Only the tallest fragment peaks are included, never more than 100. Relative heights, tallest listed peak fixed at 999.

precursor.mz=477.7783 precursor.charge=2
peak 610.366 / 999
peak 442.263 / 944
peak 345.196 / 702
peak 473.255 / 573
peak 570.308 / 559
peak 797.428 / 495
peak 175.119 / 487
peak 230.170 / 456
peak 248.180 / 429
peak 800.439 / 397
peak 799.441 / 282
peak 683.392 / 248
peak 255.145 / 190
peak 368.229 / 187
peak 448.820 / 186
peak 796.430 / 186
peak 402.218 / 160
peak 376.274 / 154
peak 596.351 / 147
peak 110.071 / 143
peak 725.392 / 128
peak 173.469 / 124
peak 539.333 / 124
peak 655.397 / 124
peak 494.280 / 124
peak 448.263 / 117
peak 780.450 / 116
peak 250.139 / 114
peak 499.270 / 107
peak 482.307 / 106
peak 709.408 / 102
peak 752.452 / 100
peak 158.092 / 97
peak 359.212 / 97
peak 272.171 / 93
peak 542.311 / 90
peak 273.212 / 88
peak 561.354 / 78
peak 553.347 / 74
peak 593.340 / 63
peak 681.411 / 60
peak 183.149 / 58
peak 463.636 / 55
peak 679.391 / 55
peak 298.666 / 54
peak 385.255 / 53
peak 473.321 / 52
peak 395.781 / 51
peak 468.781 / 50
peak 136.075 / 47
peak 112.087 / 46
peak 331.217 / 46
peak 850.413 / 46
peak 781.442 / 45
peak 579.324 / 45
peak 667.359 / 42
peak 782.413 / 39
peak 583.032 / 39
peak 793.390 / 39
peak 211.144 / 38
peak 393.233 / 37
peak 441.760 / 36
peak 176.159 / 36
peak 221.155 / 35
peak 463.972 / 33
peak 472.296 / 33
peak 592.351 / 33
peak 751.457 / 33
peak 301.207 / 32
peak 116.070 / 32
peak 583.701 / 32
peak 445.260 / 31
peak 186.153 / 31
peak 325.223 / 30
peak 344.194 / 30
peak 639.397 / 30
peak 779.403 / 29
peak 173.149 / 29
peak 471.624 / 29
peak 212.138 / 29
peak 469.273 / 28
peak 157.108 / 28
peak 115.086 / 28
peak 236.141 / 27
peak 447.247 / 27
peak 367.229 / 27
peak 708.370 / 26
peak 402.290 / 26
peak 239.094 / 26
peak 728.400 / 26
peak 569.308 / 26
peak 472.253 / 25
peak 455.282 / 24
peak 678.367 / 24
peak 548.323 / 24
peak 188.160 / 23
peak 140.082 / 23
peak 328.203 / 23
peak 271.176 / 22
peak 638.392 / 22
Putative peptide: [+229.1629]-N[+0.9840]GPAPLR - 0.90
Chemical formula: C39[13C]4H72N11[15N]O12
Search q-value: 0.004
Source protein: Putative ubiquitin fusion degradation protein (CTHT_0006190, G0RYC4)
Species: Chaetomium thermophilum
Measured neutral mass: 953.542 Da
Order not shown by the fragments: none
Marked peaks: immonium R-NH3 at 112.087, y1-H2O at 157.108, y1-NH3 at 158.092, y1 at 175.119, cleaved tag at 230.170, y2-NH3 at 271.176, b1 at 345.196, y3-NH3 at 368.229, y3 at 385.255, b2 at 402.218, precursor-H2O++ at 468.781, precursor-NH3++ at 469.273, b3 at 499.270, a4 at 542.311, y5 at 553.347, b4 at 570.308, y6-NH3 at 593.340, y6 at 610.366, b5 at 667.359, a6 at 752.452, b6 at 780.450

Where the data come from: Origin (species): Thermochaetoides thermophila. Conditions of this sample: strain: CGMCC 3.17990; material: mycelium; medium: CCM medium; time: 3 days growth; temperature: 30, 50 and 55 °C mixed in one TMT set; fraction: 13. Enzyme: trypsin. Instrument: Q Exactive Plus, HCD.